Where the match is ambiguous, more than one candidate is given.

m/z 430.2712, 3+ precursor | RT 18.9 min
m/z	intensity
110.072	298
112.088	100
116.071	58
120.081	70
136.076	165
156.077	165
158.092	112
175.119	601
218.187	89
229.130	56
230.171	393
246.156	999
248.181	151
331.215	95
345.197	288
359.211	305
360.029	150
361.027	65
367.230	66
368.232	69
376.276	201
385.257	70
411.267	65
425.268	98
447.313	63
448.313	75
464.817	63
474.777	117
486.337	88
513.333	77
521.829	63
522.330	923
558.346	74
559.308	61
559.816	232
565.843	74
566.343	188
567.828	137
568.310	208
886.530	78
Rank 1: (tmt)-K(tmt)VLEDAR
Confidence: probable
Modified residues: a TMT 6/10/11-plex tag on the N-terminus and a TMT 6/10/11-plex tag on K1
Chemical formula: C51[13C]8H103N13[15N]2O16
Theoretical neutral mass: 1287.7916 Da
Backbone bonds with an ion: 3 of 6
Taxon: Rattus norvegicus
Neutral mass: 1287.792 Da
Order not shown by the fragments: K1-E4
Labelled peaks:
110.072	298	unassigned
112.088	100	immonium R-NH3
116.071	58	unassigned
120.081	70	unassigned
136.076	165	unassigned
156.077	165	unassigned
158.092	112	y1-NH3
175.119	601	y1
218.187	89	unassigned
229.130	56	y2-NH3
230.171	393	whole tag
246.156	999	y2
248.181	151	unassigned
331.215	95	unassigned
345.197	288	unassigned
359.211	305	unassigned
360.029	150	unassigned
361.027	65	unassigned
367.230	66	unassigned
368.232	69	unassigned
376.276	201	unassigned
385.257	70	unassigned
411.267	65	unassigned
425.268	98	unassigned
447.313	63	unassigned
448.313	75	unassigned
464.817	63	b4++
474.777	117	unassigned
486.337	88	unassigned
513.333	77	b5-H2O++
521.829	63	unassigned
522.330	923	b5++
558.346	74	unassigned
559.308	61	unassigned
559.816	232	unassigned
565.843	74	unassigned
566.343	188	unassigned
567.828	137	unassigned
568.310	208	unassigned
886.530	78	unassigned

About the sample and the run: The sample was prepared from Rattus norvegicus. Conditions of this sample: material: adenohypophysis; multiplexed conditions: negative control and GnRH (gonadorelin) treated. Protein digestion was performed with trypsin. The instrument in this experiment was Q Exactive HF; ions were fragmented by HCD.